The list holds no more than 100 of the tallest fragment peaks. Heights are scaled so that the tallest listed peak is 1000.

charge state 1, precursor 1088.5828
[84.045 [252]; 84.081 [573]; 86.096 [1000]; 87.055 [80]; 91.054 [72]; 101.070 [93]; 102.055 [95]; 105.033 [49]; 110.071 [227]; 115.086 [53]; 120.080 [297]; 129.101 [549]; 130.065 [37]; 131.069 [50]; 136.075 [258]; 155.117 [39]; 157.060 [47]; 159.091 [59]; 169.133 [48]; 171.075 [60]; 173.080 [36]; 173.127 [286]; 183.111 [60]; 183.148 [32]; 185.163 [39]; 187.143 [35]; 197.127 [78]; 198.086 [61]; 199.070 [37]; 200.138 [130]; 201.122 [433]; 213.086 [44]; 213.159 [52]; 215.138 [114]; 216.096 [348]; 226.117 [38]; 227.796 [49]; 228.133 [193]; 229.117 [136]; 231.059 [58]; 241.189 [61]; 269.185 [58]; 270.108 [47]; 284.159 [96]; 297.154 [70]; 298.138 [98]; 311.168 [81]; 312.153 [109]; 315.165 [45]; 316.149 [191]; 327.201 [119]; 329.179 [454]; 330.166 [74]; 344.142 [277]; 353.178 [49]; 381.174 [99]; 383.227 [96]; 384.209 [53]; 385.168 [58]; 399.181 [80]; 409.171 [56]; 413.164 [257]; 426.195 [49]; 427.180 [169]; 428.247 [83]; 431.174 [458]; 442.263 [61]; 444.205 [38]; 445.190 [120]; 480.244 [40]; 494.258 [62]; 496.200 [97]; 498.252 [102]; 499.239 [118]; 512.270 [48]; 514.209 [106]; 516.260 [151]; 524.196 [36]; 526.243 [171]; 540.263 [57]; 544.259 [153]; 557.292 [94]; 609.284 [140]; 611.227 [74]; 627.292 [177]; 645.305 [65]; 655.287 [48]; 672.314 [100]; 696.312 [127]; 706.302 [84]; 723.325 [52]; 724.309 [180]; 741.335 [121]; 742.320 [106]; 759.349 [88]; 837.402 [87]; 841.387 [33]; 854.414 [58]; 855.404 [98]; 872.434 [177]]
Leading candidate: SLDDLTNLVV - 0.99
Molecular formula: C47H81N11O18 | Monoisotopic mass: 1087.5761 Da | From protein: Insulin-degrading enzyme (IDE, P14735) | Residues: 263-272 | Organism: Homo sapiens | Order not shown by the fragments: S1-L2
Interpreted peaks: b2 at 201.122, b3 at 316.149, b4 at 431.174, b5 at 544.259, b6 at 645.305, b7 at 759.349, b8 at 872.434, b5-18 at 526.243, b6-18 at 627.292, b7-18 at 741.335, b7-17 at 742.320, b8-18 at 854.414, b8-17 at 855.404, a2 at 173.127, a5 at 516.260, int(LTN-18) at 311.168, int(DLT-18) at 312.153, int(NLV) at 327.201, int(LTN) at 329.179, int(DLT) at 330.166, int(LDD) at 344.142, int(TNLV) at 428.247, int(LTNL) at 442.263, int(DLTN) at 444.205, int(DDLT) at 445.190, imm(L/I) at 86.096, imm(N) at 87.055

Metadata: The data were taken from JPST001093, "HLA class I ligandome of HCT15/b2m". The sample was taken from Homo sapiens. Undigested sample; no protease applied. Instrument used: Q Exactive.